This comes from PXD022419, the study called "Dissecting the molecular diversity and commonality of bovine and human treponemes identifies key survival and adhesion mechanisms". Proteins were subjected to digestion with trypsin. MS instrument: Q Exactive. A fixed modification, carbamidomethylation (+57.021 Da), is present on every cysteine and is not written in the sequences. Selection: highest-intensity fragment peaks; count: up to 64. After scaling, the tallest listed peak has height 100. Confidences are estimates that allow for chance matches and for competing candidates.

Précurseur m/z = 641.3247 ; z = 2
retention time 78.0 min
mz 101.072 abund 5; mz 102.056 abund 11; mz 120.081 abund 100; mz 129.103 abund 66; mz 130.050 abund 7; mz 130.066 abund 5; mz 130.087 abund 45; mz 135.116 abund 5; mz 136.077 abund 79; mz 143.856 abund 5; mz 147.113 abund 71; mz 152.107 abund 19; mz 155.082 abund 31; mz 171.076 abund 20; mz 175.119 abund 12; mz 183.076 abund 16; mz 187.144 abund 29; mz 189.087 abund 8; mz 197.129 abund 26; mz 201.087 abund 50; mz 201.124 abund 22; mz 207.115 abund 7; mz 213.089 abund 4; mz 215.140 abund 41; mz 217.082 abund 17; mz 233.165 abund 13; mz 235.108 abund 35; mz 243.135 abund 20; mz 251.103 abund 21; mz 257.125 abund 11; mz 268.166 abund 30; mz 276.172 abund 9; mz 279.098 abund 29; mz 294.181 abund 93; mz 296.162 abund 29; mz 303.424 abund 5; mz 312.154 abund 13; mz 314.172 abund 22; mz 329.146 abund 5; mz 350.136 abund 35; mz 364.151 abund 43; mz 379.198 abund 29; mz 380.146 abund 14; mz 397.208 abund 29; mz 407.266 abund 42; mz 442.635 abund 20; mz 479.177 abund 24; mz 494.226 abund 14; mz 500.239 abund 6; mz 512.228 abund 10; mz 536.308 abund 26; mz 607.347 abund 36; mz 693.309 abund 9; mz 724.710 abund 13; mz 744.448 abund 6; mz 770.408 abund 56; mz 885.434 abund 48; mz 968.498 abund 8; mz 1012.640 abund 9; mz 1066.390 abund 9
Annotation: {"101.072": "Imm-Q", "102.056": "Imm-E", "120.081": "Imm-F", "129.103": "y1-H2O", "130.087": "y1-NH3", "136.077": "Imm-Y", "147.113": "y1", "155.082": "a2", "183.076": "b2", "187.144": "internal LT-CO", "189.087": "internal TD-CO", "197.129": "internal LT-H2O", "201.087": "internal AE", "207.115": "internal YA-CO", "215.140": "internal LT", "217.082": "internal TD", "235.108": "internal YA", "243.135": "internal EL", "251.103": "internal DY-CO", "268.166": "a3", "276.172": "y2-H2O", "279.098": "internal DY", "294.181": "y2", "296.162": "b3", "314.172": "internal AEL", "350.136": "internal DYA", "364.151": "internal YAE", "379.198": "b4-H2O", "380.146": "internal TDY", "397.208": "b4", "407.266": "y3", "479.177": "internal DYAE", "494.226": "b5-H2O", "536.308": "y4", "607.347": "y5", "770.408": "y6", "885.434": "y7"}
Best match: (-17.03)-QALTDYAELFK
Match confidence: 0.99
Modifications: cyclisation to pyroglutamate on the N-terminus
Formula: C60H88N12O19
Precursor error: +4.7 ppm
Matched intensity: 84%
Bonds covered: 9 of 10
Neutral mass: 1280.635 Da